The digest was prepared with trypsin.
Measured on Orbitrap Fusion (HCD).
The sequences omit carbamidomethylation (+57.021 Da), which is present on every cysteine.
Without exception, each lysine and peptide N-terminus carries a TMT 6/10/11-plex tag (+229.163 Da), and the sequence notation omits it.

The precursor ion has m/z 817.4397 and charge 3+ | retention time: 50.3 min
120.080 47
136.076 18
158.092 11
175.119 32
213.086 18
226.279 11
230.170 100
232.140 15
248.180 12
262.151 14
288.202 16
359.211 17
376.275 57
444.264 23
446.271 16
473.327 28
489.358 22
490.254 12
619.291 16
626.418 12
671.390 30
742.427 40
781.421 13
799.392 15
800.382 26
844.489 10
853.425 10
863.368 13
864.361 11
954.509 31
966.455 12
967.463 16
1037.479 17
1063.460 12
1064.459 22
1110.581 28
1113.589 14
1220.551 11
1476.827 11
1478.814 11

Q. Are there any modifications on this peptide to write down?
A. Yes, the peptide is modified: dioxidation on W15.

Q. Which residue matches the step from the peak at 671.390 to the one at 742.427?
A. The match is alanine (A): gap 71.037, residue mass 71.037.

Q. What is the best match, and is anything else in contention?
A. VDINAPDVGVQGPDW(diox)HLK (very likely, 90%)

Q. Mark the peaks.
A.
m/z 230.170: intact tag
m/z 376.275: y1
m/z 444.264: b2
m/z 489.358: y2
m/z 626.418: y3
m/z 671.390: b4
m/z 742.427: b5
m/z 844.489: y4
m/z 954.509: b7
m/z 1113.589: y7